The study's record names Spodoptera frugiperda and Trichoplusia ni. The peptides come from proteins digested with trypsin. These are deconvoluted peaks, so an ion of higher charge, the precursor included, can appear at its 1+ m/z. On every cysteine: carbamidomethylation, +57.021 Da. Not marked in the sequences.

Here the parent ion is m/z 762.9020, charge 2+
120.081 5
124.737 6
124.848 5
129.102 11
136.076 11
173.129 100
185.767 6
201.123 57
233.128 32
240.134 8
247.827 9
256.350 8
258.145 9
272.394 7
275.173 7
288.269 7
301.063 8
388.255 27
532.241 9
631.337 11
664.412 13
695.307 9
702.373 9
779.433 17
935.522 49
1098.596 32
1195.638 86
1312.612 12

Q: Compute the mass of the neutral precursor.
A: Using (m/z − 1.00728) × 2, the mass is 1523.789 Da.

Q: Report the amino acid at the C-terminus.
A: K, lysine.

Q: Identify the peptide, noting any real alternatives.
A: SIEPYGVDYILQK
P(correct): 99%

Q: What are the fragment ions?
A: 129.102 [y1-18], 136.076 [immonium Y], 173.129 [a2], 201.123 [b2], 258.145 [y2-17], 275.173 [y2], 388.255 [y3], 532.241 [int PYGVD], 664.412 [y5], 695.307 [int PYGVDY], 779.433 [y6], 935.522 [y8], 1098.596 [y9], 1195.638 [y10]

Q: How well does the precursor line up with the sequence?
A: The error is +1.5 ppm relative to the theoretical m/z of 762.9009.

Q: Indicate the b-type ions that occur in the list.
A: b2.

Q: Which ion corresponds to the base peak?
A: You are looking at a2 at m/z 173.129, which corresponds to the first 2 residues (SI), charge 1+, minus CO.

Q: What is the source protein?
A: Transmembrane protein KIAA1109 isoform X1 (LOC118273350, A0A9R0EV05, Spodoptera frugiperda), residues 4686 to 4698; it is shared, with other genes numbering 2.